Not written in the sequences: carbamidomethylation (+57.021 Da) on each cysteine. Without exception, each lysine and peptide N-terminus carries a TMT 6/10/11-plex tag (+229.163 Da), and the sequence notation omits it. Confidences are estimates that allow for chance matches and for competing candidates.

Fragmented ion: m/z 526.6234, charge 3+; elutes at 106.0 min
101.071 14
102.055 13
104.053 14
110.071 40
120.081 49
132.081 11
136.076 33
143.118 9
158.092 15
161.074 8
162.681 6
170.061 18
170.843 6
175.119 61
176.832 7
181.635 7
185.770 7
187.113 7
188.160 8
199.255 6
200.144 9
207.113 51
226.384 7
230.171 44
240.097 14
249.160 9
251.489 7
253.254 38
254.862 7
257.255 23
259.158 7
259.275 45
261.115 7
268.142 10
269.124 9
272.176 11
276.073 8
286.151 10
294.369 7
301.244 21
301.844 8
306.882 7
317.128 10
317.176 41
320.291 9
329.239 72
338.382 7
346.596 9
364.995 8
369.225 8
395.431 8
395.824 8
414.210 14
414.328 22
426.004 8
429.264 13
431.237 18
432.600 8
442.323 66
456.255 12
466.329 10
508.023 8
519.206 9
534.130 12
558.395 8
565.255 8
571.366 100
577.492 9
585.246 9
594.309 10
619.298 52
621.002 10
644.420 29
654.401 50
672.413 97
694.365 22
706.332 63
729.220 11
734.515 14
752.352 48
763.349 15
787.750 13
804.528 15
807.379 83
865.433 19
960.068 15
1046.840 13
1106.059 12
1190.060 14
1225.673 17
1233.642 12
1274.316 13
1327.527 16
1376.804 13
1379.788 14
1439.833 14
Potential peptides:
1) VIETVTSGMQQR 99%
Modified residues: only the fixed ones | Monoisotopic mass: 1576.8446 Da | Explained intensity: 45% | Bond coverage: 9 of 11 | Species: Mytilus galloprovincialis
Interpreted peaks: 101.071 imm(Q) | 102.055 imm(E) | 104.053 imm(M) | 158.092 y1-NH3 | 175.119 y1 | 230.171 intact tag | 286.151 y2-NH3 | 301.244 a1 | 317.128 int. GMQ | 329.239 b1 | 414.210 y3-NH3 | 414.328 a2 | 431.237 y3 | 442.323 b2 | 571.366 b3 | 619.298 y5 | 644.420 a4 | 654.401 b4-H2O | 672.413 b4 | 706.332 y6 | 807.379 y7

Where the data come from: Material from Mytilus galloprovincialis was analysed. Mediterranean mussels were challenged with waterborne Vibrio splendidus for 24 hours and hemolymph proteomes were compared with unchallenged controls. Hemocytes and serum were analysed separately, each as a TMT 10-plex of 5 control and 5 infected pools, fractionated into 8 high-pH fractions. Sample details: run type: fraction series; material: hemocytes; tmt mix: 5 control and 5 Vibrio splendidus infected pools; fraction: high pH fraction 6. Proteolysis was carried out with trypsin. Which instrument? LTQ Orbitrap Elite.